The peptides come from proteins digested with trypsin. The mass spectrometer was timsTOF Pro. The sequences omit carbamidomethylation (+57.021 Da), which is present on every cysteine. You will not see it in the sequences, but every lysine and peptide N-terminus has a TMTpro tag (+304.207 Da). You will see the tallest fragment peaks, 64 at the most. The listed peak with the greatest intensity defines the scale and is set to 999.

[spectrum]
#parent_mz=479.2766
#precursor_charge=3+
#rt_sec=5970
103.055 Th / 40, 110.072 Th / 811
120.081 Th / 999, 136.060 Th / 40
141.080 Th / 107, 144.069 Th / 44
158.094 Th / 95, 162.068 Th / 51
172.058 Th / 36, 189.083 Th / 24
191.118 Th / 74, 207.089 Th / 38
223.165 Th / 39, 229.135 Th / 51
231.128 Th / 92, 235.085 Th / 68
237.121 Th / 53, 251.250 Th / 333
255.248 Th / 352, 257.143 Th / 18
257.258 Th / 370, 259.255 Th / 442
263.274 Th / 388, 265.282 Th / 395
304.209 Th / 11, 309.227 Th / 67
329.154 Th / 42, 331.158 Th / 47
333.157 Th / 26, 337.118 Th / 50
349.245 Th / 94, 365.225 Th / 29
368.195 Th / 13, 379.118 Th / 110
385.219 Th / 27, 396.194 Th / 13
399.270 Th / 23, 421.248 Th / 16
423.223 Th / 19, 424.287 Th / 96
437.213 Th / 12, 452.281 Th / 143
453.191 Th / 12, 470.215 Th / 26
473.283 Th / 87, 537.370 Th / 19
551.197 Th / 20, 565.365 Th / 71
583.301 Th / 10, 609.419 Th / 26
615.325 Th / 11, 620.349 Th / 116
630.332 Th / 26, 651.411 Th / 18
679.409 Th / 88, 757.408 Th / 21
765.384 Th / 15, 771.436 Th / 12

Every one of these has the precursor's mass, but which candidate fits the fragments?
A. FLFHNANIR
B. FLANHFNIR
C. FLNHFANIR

C. Matched b and y ions by option: 3 for A, 2 for B and 6 for C.

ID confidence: 0.95
Peak identities:
- 110.072: H immonium
- 120.081: F immonium
- 158.094: y1-NH3
- 333.157: int. FAN
- 385.219: y3-NH3
- 424.287: a1
- 452.281: b1
- 470.215: int. NHFA
- 473.283: y4
- 537.370: a2
- 565.365: b2
- 620.349: y5
- 651.411: a3
- 679.409: b3
- 757.408: y6